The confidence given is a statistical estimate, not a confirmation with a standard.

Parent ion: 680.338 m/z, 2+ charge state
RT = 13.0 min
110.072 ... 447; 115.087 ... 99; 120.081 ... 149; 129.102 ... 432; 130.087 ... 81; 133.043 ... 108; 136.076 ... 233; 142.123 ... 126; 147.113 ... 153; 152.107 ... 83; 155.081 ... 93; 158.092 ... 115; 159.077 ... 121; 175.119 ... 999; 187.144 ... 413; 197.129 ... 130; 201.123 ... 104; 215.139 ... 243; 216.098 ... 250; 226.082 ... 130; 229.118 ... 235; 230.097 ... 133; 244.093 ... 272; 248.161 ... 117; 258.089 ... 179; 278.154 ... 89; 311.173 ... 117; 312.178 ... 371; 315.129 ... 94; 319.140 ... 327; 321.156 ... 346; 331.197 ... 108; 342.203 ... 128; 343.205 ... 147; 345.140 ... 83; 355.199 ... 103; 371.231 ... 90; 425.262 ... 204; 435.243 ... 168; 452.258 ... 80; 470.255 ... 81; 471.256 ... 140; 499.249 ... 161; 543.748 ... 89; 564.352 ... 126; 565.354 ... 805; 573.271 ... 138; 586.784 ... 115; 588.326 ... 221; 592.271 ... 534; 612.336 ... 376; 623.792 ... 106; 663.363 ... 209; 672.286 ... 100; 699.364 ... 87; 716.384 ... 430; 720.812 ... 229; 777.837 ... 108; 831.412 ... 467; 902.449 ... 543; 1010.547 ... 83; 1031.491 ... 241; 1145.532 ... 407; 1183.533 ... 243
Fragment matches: y(1) at 175.119, y(2) at 312.178, y(3) at 425.262, y(4) at 588.326, y(5) at 716.384, y(6) at 831.412, y(7) at 902.449, y(8) at 1031.491, y(9) at 1145.532, y(9)++ at 573.271, y(10)++ at 623.792, b(2) at 215.139, y(1)-NH3 at 158.092, y(5)-NH3 at 699.364, b(2)-H2O at 197.129, b(3)-H2O at 311.173, a(2) at 187.144, int(TN) at 216.098, int(NE-H2O) at 226.082, int(NE) at 244.093, int(NEA) at 315.129, int(TNE) at 345.140, immonium H at 110.072, immonium Y at 136.076
Likeliest peptide: LTNEADQYLHR
Confidence: 0.99
Mods: none; Share of listed intensity explained: 48%; Backbone bonds with an ion: 10 of 10; Source protein: ATP-dependent RNA helicase SUB2 (SUB2, Q07478); Position in protein: 383-393; Protein's organism: Saccharomyces cerevisiae; Observed mass: 1358.661 Da; Termini: one end was not made by the enzyme; Residues whose order the peaks leave open: none

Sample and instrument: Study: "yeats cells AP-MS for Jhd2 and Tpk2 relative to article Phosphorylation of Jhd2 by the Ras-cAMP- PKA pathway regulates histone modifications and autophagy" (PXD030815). The sample was obtained from Saccharomyces cerevisiae. Experimental condition: material: affinity-purified protein complexes from cell lysate; medium: YPD rich medium; time: grown to OD600 1.0; extract: anti-FLAG or IgG bead affinity purification, on-bead trypsin digest. The digest was prepared with trypsin. Setup: Q Exactive HF, HCD.